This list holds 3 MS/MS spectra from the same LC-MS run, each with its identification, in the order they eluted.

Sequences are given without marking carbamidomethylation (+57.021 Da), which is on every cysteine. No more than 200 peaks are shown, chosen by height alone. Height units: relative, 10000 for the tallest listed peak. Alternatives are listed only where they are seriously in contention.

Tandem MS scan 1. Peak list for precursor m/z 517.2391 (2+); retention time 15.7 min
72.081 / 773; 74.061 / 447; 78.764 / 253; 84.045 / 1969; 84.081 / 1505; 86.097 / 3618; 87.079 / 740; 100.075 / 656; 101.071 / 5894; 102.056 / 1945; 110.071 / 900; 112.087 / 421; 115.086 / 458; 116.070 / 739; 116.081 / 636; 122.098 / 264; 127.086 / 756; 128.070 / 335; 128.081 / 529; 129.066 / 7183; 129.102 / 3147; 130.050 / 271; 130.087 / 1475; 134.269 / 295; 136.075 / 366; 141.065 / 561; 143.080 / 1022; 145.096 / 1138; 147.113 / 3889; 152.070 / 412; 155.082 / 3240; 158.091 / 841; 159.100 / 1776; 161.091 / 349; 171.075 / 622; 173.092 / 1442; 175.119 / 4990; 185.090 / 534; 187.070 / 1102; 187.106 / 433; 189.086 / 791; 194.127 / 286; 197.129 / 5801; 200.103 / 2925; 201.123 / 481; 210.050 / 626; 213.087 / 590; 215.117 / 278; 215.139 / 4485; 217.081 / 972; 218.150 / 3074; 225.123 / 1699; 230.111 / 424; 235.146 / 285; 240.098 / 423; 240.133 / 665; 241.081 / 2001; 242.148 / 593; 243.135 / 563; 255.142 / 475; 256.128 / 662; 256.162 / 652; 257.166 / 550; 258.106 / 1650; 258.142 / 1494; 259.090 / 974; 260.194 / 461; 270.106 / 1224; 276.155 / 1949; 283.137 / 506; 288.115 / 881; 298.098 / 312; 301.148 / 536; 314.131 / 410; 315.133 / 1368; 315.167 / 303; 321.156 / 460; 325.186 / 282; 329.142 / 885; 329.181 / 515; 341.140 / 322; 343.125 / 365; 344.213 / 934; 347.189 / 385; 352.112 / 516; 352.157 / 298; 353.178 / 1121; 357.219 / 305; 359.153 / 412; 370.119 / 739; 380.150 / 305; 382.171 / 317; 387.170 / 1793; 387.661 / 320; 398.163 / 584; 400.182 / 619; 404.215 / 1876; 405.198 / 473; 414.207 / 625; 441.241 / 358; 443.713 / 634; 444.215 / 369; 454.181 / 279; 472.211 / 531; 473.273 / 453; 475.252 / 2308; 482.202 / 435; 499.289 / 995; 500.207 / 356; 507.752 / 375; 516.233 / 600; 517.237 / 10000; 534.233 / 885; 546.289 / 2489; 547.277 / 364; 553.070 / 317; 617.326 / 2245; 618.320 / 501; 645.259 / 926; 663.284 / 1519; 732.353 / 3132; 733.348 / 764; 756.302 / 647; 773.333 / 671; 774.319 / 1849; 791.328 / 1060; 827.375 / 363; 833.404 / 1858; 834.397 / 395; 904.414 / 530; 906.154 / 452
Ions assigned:
- 147.11: y1 +K
- 276.16: y2 +E
- 405.20: y3 +E
- 534.23: y4 +E
- 663.28: y5 +E
- 791.33: y6 +Q
- 904.41: y7 +L
- 243.14: b2 +EL
- 129.10: y1-18
- 130.09: y1-17
- 258.14: y2-18
- 516.23: y4-18
- 773.33: y6-18
- 774.32: y6-17
- 387.17: y6-18^2+
- 387.66: y6-17^2+
- 443.71: y7-18^2+
- 225.12: b2-18
- 353.18: b3-18
- 102.06: a1
- 215.14: a2
- 517.24: parent^2+
- 84.05: E-18 immonium
- 84.08: K-17 immonium
- 86.10: L/I immonium
- 101.07: Q immonium
- 444.22: y7-18^2+ 13C
Suggested sequence: ELQEEEEK - confident
Bond coverage: 7 of 7
Precursor neutral mass: 1032.464 Da
Residues the ladder does not order: none

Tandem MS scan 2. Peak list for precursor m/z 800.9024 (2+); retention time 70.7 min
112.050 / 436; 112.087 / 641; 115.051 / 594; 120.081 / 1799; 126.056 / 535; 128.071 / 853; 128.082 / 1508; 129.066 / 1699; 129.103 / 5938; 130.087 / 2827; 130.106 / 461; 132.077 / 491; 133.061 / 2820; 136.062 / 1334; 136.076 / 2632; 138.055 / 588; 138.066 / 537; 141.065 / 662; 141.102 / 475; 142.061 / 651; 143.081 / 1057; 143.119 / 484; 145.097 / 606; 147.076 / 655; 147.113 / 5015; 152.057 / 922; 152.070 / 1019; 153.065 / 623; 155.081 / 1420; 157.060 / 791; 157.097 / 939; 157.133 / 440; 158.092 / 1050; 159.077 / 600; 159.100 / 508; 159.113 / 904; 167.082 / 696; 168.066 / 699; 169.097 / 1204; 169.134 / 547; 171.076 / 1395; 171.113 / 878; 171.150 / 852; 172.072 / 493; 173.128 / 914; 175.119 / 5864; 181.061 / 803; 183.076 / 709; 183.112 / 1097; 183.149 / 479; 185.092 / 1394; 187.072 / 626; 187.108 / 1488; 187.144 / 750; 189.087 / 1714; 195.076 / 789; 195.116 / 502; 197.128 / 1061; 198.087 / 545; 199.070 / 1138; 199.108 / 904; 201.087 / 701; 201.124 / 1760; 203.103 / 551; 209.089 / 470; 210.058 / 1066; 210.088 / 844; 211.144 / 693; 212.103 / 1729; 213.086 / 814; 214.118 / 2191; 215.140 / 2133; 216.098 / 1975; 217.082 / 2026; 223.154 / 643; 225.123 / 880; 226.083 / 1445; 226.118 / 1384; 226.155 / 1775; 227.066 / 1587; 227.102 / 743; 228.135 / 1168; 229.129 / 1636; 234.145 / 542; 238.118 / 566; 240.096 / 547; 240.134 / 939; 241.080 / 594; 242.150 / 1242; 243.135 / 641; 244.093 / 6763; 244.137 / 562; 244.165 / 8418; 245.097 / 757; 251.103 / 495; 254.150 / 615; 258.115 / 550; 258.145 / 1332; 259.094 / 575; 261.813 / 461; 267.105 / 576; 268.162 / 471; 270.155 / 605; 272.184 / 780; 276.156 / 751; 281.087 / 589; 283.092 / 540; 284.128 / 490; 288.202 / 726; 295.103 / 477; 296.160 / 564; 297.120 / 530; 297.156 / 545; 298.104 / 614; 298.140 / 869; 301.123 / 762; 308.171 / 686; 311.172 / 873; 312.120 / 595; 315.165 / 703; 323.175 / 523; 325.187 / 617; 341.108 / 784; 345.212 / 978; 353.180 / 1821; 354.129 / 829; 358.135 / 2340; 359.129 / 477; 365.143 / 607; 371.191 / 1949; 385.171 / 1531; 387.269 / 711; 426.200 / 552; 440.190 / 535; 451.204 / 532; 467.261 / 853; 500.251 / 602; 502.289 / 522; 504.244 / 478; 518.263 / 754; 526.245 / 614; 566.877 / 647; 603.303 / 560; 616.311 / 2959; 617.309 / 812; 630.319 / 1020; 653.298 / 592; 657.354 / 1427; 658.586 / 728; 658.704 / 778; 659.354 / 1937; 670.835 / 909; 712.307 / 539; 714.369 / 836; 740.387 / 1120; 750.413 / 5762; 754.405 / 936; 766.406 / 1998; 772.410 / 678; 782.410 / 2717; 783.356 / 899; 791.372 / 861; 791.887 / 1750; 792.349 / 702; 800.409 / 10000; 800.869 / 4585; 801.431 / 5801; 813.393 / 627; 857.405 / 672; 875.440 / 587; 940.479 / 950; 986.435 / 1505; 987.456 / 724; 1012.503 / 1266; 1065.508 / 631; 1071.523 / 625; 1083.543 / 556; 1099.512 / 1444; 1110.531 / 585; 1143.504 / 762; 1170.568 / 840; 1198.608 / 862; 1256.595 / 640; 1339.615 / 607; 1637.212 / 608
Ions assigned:
- 147.11: y1 +K
- 244.17: y2 +P
- 345.21: y3 +T
- 875.44: y8
- 1012.50: y9 +H
- 1083.54: y10 +A
- 243.14: b2 +EI
- 371.19: b3 +Q
- 518.26: b4 +F
- 813.39: b7 +AHS
- 1143.50: b10 +SQD
- 1256.60: b11 +L
- 129.10: y1-18
- 130.09: y1-17
- 226.16: y2-18
- 670.84: y12-18^2+
- 225.12: b2-18
- 353.18: b3-18
- 500.25: b4-18
- 1339.62: b12-18
- 215.14: a2
- 791.89: parent-18^2+
- 440.19: HSSQ internal
- 120.08: F immonium
- 130.11: y1-18 13C
Suggested sequence: EIQFAHSSQDLTPK - confident
Bond coverage: 10 of 13
Precursor neutral mass: 1599.790 Da
Residues the ladder does not order: E1-I2, S8-D10

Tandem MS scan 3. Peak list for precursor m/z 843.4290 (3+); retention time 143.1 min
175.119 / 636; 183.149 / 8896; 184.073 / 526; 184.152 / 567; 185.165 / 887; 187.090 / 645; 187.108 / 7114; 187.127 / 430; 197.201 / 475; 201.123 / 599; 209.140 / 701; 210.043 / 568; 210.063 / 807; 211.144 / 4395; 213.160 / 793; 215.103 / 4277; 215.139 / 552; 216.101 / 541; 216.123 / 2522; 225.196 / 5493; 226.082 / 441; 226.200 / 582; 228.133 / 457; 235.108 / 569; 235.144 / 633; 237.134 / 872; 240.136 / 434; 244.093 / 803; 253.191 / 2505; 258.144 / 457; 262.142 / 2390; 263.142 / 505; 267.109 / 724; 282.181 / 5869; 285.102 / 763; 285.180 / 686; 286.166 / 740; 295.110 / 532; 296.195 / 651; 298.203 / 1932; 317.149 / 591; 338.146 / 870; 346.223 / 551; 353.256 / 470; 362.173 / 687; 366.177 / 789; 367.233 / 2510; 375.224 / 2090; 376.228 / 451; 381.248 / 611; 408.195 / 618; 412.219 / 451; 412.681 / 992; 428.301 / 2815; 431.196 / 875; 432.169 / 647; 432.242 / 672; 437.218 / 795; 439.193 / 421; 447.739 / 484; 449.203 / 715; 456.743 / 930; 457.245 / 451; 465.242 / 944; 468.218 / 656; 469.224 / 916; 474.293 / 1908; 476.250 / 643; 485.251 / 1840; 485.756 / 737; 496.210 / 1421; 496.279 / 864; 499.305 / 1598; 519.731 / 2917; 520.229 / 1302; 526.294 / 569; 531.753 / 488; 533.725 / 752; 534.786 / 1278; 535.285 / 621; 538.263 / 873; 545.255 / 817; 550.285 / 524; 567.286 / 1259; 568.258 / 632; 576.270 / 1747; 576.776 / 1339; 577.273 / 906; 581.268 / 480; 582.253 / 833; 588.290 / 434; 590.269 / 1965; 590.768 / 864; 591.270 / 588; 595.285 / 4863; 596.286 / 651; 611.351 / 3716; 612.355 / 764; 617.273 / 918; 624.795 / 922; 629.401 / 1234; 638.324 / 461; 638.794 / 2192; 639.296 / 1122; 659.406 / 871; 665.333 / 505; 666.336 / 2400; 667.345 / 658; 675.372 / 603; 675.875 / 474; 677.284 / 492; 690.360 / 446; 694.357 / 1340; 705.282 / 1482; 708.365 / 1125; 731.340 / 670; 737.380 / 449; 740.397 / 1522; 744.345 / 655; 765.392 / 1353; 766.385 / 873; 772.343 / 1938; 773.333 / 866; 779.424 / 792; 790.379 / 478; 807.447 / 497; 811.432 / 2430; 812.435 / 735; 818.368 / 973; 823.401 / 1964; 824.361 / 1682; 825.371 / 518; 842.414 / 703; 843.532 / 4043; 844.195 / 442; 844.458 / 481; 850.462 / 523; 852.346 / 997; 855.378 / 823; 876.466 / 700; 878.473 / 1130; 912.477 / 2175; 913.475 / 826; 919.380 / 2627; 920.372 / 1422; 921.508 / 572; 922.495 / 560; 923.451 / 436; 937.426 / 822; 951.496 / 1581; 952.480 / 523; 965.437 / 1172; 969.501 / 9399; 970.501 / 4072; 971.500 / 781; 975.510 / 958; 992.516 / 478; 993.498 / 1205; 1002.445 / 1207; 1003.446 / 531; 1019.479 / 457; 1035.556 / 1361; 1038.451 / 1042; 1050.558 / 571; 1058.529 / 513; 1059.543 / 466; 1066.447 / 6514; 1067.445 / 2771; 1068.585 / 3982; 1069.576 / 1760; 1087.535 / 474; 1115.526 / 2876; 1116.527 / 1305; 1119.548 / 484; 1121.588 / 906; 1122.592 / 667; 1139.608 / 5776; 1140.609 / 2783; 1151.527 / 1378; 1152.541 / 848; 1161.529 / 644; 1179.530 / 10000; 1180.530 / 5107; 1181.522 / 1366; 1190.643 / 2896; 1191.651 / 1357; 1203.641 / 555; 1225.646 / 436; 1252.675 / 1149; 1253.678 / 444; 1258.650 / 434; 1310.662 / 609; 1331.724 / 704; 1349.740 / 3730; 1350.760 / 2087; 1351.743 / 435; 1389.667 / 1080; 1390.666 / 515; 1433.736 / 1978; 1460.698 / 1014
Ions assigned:
- 262.14: y2 +DK
- 375.22: y3 +L
- 474.29: y4 +V
- 611.35: y5 +H
- 740.40: y6 +E
- 811.43: y7 +A
- 912.48: y8 +T
- 456.74: y8^2+
- 969.50: y9 +G
- 485.25: y9^2+
- 534.79: y10^2+ +V
- 1139.61: y11 +A
- 1349.74: y13 +PI
- 675.37: y13^2+
- 215.10: b2 +DV
- 362.17: b3 +F
- 449.20: b4 +S
- 772.34: b6 +WH
- 919.38: b7 +M(ox)
- 1066.45: b8 +F
- 533.73: b8^2+
- 1179.53: b9 +L
- 590.27: b9^2+
- 638.79: b10^2+ +P
- 1389.67: b11 +I
- 1460.70: b12 +A
- 447.74: y8-18^2+
- 951.50: y9-18
- 952.48: y9-17
- 476.25: y9-18^2+
- 1050.56: y10-18
- 1121.59: y11-18
- 1331.72: y13-18
- 431.20: b4-18
- 617.27: b5-18
- 855.38: b7-64
- 1002.45: b8-64
- 1115.53: b9-64
- 1161.53: b9-18
- 581.27: b9-18^2+
- 187.11: a2
- 744.35: a6
- 1038.45: a8
- 1151.53: a9
- 183.15: LP-28 internal
- 185.17: VL-28 internal
- 209.14: HV-28 internal
- 211.14: LP internal
- 213.16: VL internal
- 228.13: AVG internal
- 235.11: FS internal
- 237.13: HV internal
- 240.14: VGT-18 internal
- 258.14: VGT internal
- 267.11: EH internal
- 282.18: PIA internal
- 285.10: HM(ox) internal
- 295.11: M(ox)F internal
- 338.15: AEH internal
- 366.18: EHV internal
- 381.25: PIAV internal
- 408.20: M(ox)FL internal
- 432.17: HM(ox)F internal
- 437.22: AEHV internal
- 439.19: TAEH internal
- 465.24: HVLD internal
- 545.26: HM(ox)FL internal
- 184.15: LP-28 internal 13C
- 376.23: y3 13C
- 457.25: y8^2+ 13C
- 485.76: y9^2+ 13C
- 535.29: y10^2+ 13C
- 590.77: b9^2+ 13C
- 591.27: b9^2+ 13C2
- 612.36: y5 13C
- 639.30: b10^2+ 13C
- 675.88: y13^2+ 13C
- 812.44: y7 13C
- 913.48: y8 13C
- 970.50: y9 13C
- 971.50: y9 13C2
- 1003.45: b8-64 13C
- 1067.45: b8 13C
- 1116.53: b9-64 13C
- 1122.59: y11-18 13C
- 1140.61: y11 13C
- 1152.54: a9 13C
- 1180.53: b9 13C
- 1390.67: b11 13C
Suggested sequence: DVFSWHM(ox)FLPIAVGTAEHVLDK - confident
Bond coverage: 18 of 21
Precursor neutral mass: 2527.265 Da
Residues the ladder does not order: D1-V2, W5-H6, D21-K22

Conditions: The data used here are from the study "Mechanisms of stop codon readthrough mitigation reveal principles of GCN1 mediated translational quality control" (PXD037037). Species listed for the study: Caenorhabditis elegans and Homo sapiens. The digesting enzyme was trypsin. Spectra from Q Exactive HF, fragmentation method HCD.